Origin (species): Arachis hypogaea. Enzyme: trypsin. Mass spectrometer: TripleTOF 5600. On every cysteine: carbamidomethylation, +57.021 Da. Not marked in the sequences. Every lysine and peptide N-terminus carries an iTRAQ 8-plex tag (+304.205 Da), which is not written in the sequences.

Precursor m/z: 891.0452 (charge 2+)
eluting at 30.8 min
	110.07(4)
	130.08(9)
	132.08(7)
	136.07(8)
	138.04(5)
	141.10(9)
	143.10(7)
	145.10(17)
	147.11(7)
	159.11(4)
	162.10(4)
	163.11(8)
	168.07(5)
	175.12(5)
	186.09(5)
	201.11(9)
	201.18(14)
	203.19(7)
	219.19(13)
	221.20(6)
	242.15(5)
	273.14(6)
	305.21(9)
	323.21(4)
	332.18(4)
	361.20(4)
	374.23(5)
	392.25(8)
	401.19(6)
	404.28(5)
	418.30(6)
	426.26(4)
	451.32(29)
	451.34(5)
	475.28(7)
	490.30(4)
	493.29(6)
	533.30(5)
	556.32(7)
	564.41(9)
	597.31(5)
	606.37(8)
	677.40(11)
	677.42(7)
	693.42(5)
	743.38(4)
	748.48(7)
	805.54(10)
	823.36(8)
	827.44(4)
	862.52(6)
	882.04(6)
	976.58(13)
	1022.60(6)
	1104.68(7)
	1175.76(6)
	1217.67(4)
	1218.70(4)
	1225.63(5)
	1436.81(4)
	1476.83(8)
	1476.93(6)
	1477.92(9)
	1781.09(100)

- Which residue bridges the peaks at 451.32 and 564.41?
  The spacing of 113.09 matches leucine or isoleucine (L/I), whose residue mass is 113.08.

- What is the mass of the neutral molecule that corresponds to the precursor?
  1780.076 Da, where the mass equals 2 times (m/z − 1.00728).

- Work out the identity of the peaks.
  b1 = 392.25, y1 = 451.32, b2-H2O = 475.28, b2 = 493.29, y2 = 564.41, b3 = 606.37, b4 = 677.42, y4 = 805.54, parent-H2O²⁺ = 882.04, b7 = 976.58, y7 = 1104.68

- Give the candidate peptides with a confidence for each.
  1. STIAALDLQLK 0.99

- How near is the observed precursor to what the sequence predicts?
  Calc. m/z 891.0533, error -9.0 ppm.

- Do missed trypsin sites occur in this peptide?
  The peptide contains none.